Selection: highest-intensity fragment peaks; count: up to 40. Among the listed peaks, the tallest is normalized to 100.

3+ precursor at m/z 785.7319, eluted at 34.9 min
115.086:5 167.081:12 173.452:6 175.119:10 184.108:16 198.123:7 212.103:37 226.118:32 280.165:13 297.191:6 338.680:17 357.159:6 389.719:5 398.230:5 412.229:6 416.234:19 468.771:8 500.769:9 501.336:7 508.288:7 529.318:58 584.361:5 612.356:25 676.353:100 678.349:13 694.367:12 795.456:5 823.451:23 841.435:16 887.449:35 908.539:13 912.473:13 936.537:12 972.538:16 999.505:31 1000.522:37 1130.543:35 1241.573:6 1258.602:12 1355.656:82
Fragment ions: 676.353: b4, 1355.656: y11, 529.318: b3, 212.103: internal-PN, 1130.543: y9, 887.449: b6, 226.118: internal-PQ, 999.505: y8, 612.356: b4-CH4SO, 823.451: b6-CH4SO, 416.234: b2, 841.435: y6, 184.108: internal-PN-CO, 912.473: y7, 936.537: b7-CH4SO, 1258.602: y10, 694.367: y5, 175.119: y1, 508.288: y4, 198.123: internal-PQ-CO, 1241.573: y10-NH3, 357.159: internal-PQM
Proposed peptide: [TMT6plex]-GEIM[Oxidation]PNIPQMSAFWYAVR, firm, 99%
Backbone bonds with an ion: 13 of 17
From protein: Maltose/maltodextrin-binding periplasmic protein (malE, P0AEX9)
Protein's organism: Escherichia coli
Order not shown by the fragments: G1-E2, P5-N6, Y15-V17

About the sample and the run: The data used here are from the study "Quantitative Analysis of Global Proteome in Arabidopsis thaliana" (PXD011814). The biological source of the sample is Arabidopsis thaliana. Conditions of this sample: material: seedling. The proteins had been digested by trypsin. The instrument was Q Exactive, and the fragmentation method was HCD.